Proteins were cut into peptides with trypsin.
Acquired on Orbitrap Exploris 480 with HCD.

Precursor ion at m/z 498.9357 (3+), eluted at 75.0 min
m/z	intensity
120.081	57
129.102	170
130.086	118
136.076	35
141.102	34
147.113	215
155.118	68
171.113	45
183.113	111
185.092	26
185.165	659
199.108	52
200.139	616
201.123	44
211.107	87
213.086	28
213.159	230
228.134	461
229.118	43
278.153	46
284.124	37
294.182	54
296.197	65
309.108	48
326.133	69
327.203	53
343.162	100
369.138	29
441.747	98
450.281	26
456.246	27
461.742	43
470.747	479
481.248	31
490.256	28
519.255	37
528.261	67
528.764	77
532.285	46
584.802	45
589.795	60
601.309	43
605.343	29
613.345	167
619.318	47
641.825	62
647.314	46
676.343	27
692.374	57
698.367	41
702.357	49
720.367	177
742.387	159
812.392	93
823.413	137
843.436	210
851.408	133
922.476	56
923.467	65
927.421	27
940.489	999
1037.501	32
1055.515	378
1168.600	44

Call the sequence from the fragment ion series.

With m/z 498.9357 and charge 3+, the precursor has a neutral mass of 1493.785 Da.

y ladder as read from the C-terminus, with water plus a proton (19.018) as the base:
y1 147.113: +128.095 = K
y2 294.182: +147.069 = F
y3 450.281: +156.099 = R
y4 613.345: +163.064 = Y
y5 742.387: +129.042 = E
y6 843.436: +101.049 = T
y7 940.489: +97.053 = P
y8 1055.515: +115.026 = D
y9 1168.600: +113.085 = L/I
How far from the last y ion to MH+? 326.19 = a gap that this step does not resolve

Beginning at a proton (1.007), read the b ions from the N-terminus:
b2 213.159: +212.152 = a gap consistent with L/I + V
b3 327.203: +114.044 = N

Partial sequence: <gap 212.152>NLDPTEYRFK. Any L could be I.

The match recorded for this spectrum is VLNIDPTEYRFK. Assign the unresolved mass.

VL accounts for the 212.152 gap (calc. 212.152).
The whole peptide comes to 1493.788 Da, against 1493.785 measured.

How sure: very strong
Fragment annotation:
120.081	imm(F)
129.102	y(1)-H2O+
130.086	y(1)-NH3+
136.076	imm(Y)
147.113	y(1)+
171.113	internal PT-CO
185.092	internal DP-CO
185.165	a(2)+
199.108	internal PT
200.139	internal LN-CO
201.123	internal ID-CO
213.086	internal DP
213.159	b(2)+
228.134	internal LN
229.118	internal ID
294.182	y(2)+
327.203	b(3)+
343.162	internal NID
450.281	y(3)+
456.246	internal LNID
461.742	y(7)-H2O++
470.747	y(7)++
519.255	y(8)-H2O++
528.261	y(8)++
528.764	y(8)++ iso1
584.802	y(9)++
601.309	b(10)++
613.345	y(4)+
641.825	y(10)++
647.314	internal PTEYR
698.367	y(11)++
742.387	y(5)+
843.436	y(6)+
922.476	y(7)-H2O+
923.467	y(7)-NH3+
940.489	y(7)+
1037.501	y(8)-H2O+
1055.515	y(8)+
1168.600	y(9)+